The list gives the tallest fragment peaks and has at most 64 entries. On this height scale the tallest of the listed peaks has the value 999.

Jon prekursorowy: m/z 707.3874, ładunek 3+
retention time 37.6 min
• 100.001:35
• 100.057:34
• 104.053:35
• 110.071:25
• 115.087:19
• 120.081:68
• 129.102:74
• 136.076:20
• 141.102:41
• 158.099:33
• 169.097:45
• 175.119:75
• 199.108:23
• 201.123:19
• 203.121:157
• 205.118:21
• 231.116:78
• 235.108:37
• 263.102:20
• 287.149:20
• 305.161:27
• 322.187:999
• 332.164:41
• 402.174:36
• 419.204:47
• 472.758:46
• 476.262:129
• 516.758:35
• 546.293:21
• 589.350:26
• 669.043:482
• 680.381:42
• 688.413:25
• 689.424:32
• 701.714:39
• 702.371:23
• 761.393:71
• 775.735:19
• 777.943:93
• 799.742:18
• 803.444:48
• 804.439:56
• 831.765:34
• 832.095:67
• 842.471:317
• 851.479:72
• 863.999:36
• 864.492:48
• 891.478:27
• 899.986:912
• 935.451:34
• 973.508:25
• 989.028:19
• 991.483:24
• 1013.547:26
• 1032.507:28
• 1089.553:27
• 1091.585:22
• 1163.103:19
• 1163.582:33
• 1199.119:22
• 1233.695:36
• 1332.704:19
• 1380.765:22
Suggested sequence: DFRFPVQTVIRPNLDFR, probability 99%
PTMs: none
Formula: C98H150N28O25
Precursor error: +3.6 ppm
From protein: Sulfate adenylyltransferase subunit 1 (cysN, B2URN7)
Protein positions: 233-249
Precursor neutral mass: 2119.140 Da
Order not shown by the fragments: V6-R11, P12-L14
Marked peaks: F immonium = 120.081, y1 = 175.119, int. TV = 201.123, a2 = 235.108, b2 = 263.102, y2-NH3 = 305.161, y2 = 322.187, b5^2 = 332.164, b3-NH3 = 402.174, b3 = 419.204, y16^3 = 669.043, b11^2 = 680.381, parent-NH3^3 = 701.714, y6 = 761.393, y13^2 = 777.943, b14^2 = 842.471, y14^2 = 851.479, b15-NH3^2 = 891.478, b15^2 = 899.986, b16^2 = 973.508, y8-NH3 = 1013.547

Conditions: Taxonomy: Akkermansia muciniphila ATCC BAA-835. The sample: strain: MucT (ATCC BAA-835); material: cells; medium: basal medium; treatment: vehicle control; time: 12 h. The enzyme used for digestion was trypsin. Note that the data were acquired on Orbitrap Exploris 480 with HCD fragmentation.